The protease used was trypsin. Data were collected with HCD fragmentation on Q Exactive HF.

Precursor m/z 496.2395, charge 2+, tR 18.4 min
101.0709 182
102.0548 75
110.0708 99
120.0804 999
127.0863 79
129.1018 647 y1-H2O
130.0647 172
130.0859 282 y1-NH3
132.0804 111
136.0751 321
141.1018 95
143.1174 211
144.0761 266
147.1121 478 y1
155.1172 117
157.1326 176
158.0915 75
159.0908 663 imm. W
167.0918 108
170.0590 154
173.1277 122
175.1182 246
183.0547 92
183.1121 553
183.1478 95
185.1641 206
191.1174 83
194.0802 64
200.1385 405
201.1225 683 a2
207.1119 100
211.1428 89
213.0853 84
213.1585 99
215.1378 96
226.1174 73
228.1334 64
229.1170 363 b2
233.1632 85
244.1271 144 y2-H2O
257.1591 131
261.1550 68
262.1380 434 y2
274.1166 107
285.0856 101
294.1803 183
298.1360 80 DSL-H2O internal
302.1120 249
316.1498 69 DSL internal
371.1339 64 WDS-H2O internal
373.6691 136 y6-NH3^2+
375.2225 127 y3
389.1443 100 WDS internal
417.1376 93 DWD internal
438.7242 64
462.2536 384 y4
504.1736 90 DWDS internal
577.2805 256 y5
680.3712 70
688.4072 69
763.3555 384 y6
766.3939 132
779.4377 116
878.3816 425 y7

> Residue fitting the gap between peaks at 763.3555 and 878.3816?
Gap 115.0261: aspartate (D), residue mass 115.0269.

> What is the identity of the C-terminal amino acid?
That is lysine (K).

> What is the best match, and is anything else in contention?
- LDWDSLDK - 0.99

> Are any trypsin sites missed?
None.

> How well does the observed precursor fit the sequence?
The calculated m/z comes out at 496.2402, for an error of -1.4 ppm.

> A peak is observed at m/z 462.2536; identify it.
The ion at m/z 462.2536 is y4, corresponding to the last 4 residues (SLDK), charge 1+.